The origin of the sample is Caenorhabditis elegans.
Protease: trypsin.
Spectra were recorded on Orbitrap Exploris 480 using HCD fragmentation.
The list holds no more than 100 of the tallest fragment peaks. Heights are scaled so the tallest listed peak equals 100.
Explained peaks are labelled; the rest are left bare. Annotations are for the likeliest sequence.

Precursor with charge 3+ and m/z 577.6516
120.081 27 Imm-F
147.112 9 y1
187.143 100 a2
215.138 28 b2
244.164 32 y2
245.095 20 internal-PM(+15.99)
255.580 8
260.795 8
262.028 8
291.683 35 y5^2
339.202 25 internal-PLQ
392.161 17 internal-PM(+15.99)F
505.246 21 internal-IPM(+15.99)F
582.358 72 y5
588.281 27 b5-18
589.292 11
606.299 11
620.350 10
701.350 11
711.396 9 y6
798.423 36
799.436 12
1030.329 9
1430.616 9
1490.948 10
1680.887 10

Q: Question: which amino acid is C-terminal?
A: Lysine, i.e. K.

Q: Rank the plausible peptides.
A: TIPM(+15.99)FLTISEPLQPK, 99%